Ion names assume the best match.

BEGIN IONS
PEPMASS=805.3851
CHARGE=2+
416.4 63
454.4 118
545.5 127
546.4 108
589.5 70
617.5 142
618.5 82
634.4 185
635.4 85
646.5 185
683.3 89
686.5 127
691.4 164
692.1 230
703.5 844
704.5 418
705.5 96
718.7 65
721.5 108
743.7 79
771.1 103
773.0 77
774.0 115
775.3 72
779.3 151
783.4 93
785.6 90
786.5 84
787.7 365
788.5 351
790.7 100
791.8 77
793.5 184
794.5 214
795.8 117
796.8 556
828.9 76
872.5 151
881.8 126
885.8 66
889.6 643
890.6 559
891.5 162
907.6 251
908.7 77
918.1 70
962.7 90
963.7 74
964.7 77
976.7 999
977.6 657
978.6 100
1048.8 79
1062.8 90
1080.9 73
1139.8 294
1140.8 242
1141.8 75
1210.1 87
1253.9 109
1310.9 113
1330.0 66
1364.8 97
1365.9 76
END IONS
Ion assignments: {"416.4": "y4", "545.5": "y5 +E", "646.5": "y6 +T", "703.5": "y7 +G", "889.6": "y8 +W", "976.7": "y9 +S", "1139.8": "y10 +Y", "1310.9": "y12 +GN", "691.4": "y13²⁺ +A", "634.4": "b6", "721.5": "b7 +S", "907.6": "b8 +W", "964.7": "b9 +G", "1364.8": "b13", "686.5": "y7-NH3", "454.4": "b5-NH3", "617.5": "b6-NH3", "796.8": "p-H2O²⁺", "635.4": "b6+i", "704.5": "y7+i", "908.7": "b8+i", "977.6": "y9+i", "1140.8": "y10+i", "1365.9": "b13+i"}
Candidate sequences: {"LDAGNYSWGTEAVAR": 0.99}
Mods: none; Monoisotopic mass: 1608.7532 Da; Mass error: +1.5 ppm; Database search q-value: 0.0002; Precursor neutral mass: 1608.756 Da; Residues the ladder does not order: L1-D2, G4-N5, A12-V13, A14-R15

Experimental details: The sample derives from Selaginella moellendorffii. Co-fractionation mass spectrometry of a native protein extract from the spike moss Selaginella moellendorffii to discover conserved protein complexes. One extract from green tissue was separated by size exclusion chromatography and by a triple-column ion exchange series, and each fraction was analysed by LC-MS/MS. Conditions of this sample: run type: fraction series; material: green tissue; extract: native protein extract, size exclusion chromatography; fraction: SEC fraction 12. Digestion of the proteins employed trypsin. The instrument in this experiment was Orbitrap Fusion Lumos. Fragment m/z values are accurate only to about 0.5.